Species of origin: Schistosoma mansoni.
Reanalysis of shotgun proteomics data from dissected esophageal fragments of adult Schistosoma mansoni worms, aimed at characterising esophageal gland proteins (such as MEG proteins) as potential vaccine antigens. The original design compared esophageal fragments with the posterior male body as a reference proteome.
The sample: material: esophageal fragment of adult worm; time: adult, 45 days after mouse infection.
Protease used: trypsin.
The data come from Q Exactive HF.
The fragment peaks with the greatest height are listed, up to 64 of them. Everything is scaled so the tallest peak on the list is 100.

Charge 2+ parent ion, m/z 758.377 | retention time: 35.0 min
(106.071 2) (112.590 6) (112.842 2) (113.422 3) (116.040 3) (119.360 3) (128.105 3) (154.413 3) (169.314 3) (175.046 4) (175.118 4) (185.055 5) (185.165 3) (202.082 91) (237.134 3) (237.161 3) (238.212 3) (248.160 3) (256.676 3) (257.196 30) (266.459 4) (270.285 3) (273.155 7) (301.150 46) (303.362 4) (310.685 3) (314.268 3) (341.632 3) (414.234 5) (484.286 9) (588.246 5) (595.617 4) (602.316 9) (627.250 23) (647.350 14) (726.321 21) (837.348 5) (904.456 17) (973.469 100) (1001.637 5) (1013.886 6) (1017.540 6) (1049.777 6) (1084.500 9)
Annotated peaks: 248.160 is y2 +TK, 484.286 is y4 +HV, 647.350 is y5 +Y, 973.469 is y8 +PND, 202.082 is b2 +SN, 301.150 is b3 +V, 414.234 is b4 +L, 1084.500 is y9-H2O, 185.055 is b2-NH3, 273.155 is a3, 237.134 is int(HV), 627.250 is int(PNDYH), 726.321 is int(PNDYHV)
Putative IDs:
- SNVLEPNDYHVTK (very high, 99%)
Modifications: none
Elemental formula: C66H102N18O23
Intensity explained: 67%
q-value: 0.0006
Protein's organism: Schistosoma mansoni
Observed mass: 1514.739 Da